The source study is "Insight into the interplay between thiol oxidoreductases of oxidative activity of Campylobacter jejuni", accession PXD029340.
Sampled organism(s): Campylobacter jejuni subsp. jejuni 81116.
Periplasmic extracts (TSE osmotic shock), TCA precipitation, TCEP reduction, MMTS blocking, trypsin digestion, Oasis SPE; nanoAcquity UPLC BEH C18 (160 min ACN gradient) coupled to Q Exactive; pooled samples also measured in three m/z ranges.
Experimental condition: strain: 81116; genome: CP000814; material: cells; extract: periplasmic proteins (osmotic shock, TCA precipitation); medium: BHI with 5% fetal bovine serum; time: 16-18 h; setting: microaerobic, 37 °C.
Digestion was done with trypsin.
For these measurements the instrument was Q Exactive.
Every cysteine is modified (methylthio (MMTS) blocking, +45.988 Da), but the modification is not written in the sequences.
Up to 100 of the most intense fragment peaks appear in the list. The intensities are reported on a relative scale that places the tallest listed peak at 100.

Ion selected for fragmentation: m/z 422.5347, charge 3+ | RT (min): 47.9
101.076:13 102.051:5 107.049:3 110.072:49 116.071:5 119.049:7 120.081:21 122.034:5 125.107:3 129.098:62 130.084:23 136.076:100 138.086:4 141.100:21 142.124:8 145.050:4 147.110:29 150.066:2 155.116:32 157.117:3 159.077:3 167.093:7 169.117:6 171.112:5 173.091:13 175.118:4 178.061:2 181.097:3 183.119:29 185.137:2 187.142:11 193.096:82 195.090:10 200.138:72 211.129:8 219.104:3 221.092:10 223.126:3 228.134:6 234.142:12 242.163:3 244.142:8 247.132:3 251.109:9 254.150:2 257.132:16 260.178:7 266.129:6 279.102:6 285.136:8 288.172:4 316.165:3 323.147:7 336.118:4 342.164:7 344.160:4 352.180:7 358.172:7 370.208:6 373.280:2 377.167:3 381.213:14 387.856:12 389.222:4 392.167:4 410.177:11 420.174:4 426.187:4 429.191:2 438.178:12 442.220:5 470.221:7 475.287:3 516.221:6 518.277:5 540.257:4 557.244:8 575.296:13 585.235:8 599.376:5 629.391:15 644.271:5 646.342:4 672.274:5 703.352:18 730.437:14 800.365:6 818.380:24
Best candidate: NIGYDGAGHFSK
Confidence: firm
Modified residues: none | Formula: C56H80N16O18 | Mass error: -1.1 ppm | Matched intensity: 40% | Bond coverage: 9 of 11 | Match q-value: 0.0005 | Measured neutral mass: 1264.582 Da | Order not fixed by the main ion series: N1-I2, G3-Y4
Assignments: 136.076 Imm-Y, 200.138 a2+, 110.072 Imm-H, 147.110 y1+, 818.380 y8+, 130.084 y1-NH3+, 120.081 Imm-F, 703.352 y7+, 381.213 y3+, 575.296 y5+, 234.142 y2+, 352.180 y7++, 323.147 internal GAGH, 800.365 y8-H2O+, 228.134 b2+, 518.277 y4+, 336.118 internal GYD, 646.342 y6+, 429.191 internal GHFS